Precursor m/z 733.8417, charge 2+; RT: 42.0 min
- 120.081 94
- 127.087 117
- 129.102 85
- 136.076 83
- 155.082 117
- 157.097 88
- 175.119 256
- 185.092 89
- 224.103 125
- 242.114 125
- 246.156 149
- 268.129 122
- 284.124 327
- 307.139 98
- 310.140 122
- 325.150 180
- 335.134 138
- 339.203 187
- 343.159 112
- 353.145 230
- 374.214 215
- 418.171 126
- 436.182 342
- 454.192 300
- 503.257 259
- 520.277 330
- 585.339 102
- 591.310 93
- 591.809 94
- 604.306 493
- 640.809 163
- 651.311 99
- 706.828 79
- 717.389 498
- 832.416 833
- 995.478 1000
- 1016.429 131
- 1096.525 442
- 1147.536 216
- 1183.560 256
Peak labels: [(175.119, "y1 +R"), (246.156, "y2 +A"), (374.214, "y3 +Q"), (503.257, "y4 +E"), (604.306, "y5 +T"), (717.389, "y6 +L"), (832.416, "y7 +D"), (995.478, "y8 +Y"), (1096.525, "y9 +T"), (1183.560, "y10 +S"), (640.809, "y11++ +P"), (284.124, "b3 +[+42.0106]-SGP"), (353.145, "b4-H2O"), (454.192, "b5-H2O"), (127.087, "internal-GP-CO"), (155.082, "internal-GP"), (157.097, "internal-PS-CO"), (185.092, "internal-PS"), (224.103, "internal-GPS-H2O"), (242.114, "internal-GPS"), (343.159, "internal-GPST"), (136.076, "imm. Y")]
Call: [+42.0106]-SGPSTYDLTEQAR
Confidence in the match: very strong
Bond coverage: 11 of 12; Observed mass: 1465.669 Da; Stretches of unproven order: S1-G2

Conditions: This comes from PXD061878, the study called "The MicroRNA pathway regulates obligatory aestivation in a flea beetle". In terms of species, the sample is from Psylliodes chrysocephalus. Conditions of this sample: material: whole body, adult females (pool of 4). For digestion, trypsin was used. Instrument: Q Exactive (fragmentation by HCD).